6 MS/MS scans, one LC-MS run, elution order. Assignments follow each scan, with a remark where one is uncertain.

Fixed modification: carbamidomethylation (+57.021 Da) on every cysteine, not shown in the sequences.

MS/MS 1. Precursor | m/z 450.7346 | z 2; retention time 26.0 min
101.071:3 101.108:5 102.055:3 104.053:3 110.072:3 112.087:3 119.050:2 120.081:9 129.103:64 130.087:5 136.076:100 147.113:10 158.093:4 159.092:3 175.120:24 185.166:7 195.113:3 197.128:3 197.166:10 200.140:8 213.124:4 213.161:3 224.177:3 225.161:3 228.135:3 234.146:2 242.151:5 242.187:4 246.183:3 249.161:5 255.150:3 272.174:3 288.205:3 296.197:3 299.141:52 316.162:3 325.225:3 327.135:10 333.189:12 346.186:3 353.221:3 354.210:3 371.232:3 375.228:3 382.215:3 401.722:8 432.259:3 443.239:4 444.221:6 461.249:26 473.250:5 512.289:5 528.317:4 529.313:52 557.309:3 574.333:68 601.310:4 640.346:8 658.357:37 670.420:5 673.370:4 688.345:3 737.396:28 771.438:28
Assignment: YYIQGTR
Confidence: probable
Error: +5.0 ppm | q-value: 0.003 | Order not shown by the fragments: G5-T6
Marked peaks:
mz,ion
175.120,y1
333.189,y3
461.249,y4
574.333,y5
737.396,y6
327.135,b2
158.093,y1-NH3
316.162,y3-NH3
443.239,y4-H2O
444.221,y4-NH3
557.309,y5-NH3
299.141,a2
242.151,internal IQ
101.071,imm. Q
112.087,imm. R-NH3
136.076,imm. Y

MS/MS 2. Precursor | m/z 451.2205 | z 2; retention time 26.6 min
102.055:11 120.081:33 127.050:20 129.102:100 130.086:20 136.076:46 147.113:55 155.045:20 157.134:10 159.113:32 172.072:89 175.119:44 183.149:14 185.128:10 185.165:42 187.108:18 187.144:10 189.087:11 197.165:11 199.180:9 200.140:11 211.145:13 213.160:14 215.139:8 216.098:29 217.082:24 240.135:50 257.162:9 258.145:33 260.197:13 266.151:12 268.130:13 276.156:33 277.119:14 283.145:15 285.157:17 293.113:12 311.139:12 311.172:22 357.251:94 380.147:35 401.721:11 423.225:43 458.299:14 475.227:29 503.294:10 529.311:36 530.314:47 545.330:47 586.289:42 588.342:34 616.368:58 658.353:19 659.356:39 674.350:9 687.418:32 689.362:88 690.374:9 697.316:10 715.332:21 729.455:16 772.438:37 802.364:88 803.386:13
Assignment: VSEYFEK
Confidence: secure
Error: +3.9 ppm | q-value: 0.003 | Order not shown by the fragments: none
Marked peaks:
mz,ion
147.113,y1
276.156,y2
423.225,y3
586.289,y4
715.332,y5
802.364,y6
187.108,b2
129.102,y1-H2O
130.086,y1-NH3
258.145,y2-H2O
697.316,y5-H2O
159.113,a2
380.147,internal SEY
102.055,imm. E
120.081,imm. F
136.076,imm. Y

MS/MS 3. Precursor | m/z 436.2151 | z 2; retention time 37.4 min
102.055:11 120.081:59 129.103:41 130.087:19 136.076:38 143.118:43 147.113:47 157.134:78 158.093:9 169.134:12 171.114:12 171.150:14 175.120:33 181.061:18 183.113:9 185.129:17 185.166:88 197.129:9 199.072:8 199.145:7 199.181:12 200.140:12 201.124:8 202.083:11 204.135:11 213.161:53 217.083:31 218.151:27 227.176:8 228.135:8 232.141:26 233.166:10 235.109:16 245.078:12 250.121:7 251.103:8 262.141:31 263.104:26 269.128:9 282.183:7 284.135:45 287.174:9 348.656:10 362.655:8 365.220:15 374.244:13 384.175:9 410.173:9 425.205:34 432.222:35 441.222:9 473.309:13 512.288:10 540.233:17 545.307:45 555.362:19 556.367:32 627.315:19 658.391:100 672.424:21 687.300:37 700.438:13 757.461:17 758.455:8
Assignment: ALFDYDK
Confidence: probable
Error: +3.8 ppm | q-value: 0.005 | Order not shown by the fragments: A1-L2
Marked peaks:
mz,ion
147.113,y1
262.141,y2
425.205,y3
540.233,y4
687.300,y5
185.129,b2
129.103,y1-H2O
130.087,y1-NH3
157.134,a2
120.081,imm. F
136.076,imm. Y

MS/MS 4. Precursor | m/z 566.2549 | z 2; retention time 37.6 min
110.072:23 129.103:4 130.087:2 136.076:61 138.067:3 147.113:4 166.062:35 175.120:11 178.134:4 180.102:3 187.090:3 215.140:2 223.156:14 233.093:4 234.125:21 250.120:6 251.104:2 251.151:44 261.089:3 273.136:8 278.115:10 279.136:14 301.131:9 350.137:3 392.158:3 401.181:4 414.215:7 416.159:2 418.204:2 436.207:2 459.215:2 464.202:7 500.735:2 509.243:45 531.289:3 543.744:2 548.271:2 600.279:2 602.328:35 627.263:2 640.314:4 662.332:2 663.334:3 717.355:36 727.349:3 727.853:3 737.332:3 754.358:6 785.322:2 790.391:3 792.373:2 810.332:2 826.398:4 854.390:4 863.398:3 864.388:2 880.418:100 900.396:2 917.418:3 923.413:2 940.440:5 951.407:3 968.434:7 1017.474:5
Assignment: unknown

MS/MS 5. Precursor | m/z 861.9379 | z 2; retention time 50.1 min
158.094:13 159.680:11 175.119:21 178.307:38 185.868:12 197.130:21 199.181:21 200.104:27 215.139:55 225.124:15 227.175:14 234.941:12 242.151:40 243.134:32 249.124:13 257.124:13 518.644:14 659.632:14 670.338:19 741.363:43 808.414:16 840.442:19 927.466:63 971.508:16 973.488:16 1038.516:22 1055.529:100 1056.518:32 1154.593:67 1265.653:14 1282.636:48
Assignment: no peptide assigned

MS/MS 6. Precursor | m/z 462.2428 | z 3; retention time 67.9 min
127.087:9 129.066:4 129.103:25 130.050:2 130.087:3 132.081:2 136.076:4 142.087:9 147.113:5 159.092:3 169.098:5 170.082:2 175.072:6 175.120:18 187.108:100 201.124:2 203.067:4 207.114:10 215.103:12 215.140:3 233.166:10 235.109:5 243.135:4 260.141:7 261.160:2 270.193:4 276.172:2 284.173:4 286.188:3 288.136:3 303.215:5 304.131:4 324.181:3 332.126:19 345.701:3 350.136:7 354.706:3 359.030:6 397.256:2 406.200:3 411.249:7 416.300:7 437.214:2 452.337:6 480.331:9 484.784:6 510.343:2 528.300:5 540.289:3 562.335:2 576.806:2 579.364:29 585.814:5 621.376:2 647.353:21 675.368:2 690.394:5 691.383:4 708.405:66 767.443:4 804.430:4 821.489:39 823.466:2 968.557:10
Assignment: no peptide assigned

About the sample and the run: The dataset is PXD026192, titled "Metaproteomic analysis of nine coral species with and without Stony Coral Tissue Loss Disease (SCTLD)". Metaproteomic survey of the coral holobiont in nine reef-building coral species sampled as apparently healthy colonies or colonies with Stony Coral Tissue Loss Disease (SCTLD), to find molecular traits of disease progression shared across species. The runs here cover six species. Sample conditions: organism: Colpophyllia natans; material: coral nubbin (tissue with skeleton). Proteins were digested with trypsin. The measurements were made on Orbitrap Fusion Lumos.